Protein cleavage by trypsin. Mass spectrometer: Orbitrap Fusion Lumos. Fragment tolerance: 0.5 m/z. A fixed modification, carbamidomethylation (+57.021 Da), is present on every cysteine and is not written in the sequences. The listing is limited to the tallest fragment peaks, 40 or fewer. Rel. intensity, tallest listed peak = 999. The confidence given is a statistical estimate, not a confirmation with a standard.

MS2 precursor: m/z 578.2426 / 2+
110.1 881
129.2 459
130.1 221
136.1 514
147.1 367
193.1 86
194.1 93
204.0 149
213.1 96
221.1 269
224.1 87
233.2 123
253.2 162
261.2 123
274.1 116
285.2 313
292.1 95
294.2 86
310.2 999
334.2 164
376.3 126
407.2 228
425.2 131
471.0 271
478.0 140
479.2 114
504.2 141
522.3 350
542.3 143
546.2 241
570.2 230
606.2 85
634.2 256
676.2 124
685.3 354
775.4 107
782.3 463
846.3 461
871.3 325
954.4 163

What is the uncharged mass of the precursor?
1154.471 Da, where the mass equals 2 times (m/z − 1.00728).

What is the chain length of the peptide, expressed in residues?
The peptide has 9 residues.

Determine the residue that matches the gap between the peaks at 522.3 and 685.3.
The observed gap, 163.0, agrees with the residue mass of tyrosine (Y), 163.1.

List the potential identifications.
{"HM(ox)ADYPDYK": "near certain, 99%"}

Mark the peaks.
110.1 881 n/a
129.2 459 n/a
130.1 221 n/a
136.1 514 imm(Y)
147.1 367 y1
193.1 86 n/a
194.1 93 n/a
204.0 149 n/a
213.1 96 n/a
221.1 269 n/a
224.1 87 n/a
233.2 123 n/a
253.2 162 n/a
261.2 123 n/a
274.1 116 n/a
285.2 313 b2
292.1 95 y2-H2O
294.2 86 n/a
310.2 999 y2
334.2 164 n/a
376.3 126 n/a
407.2 228 y3-H2O
425.2 131 y3
471.0 271 b4
478.0 140 n/a
479.2 114 n/a
504.2 141 y4-H2O
522.3 350 y4
542.3 143 n/a
546.2 241 n/a
570.2 230 n/a
606.2 85 a5
634.2 256 b5
676.2 124 n/a
685.3 354 y5
775.4 107 n/a
782.3 463 n/a
846.3 461 b7
871.3 325 y7
954.4 163 n/a

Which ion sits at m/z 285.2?
That's b2 at m/z 285.2, in other words the first 2 residues (HM), charge 1+.

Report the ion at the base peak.
mz=310.2; ion=y2; description=the last 2 residues (YK), charge 1+

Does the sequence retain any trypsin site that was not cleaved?
None.

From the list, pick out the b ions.
b2, b4, b5 and b7.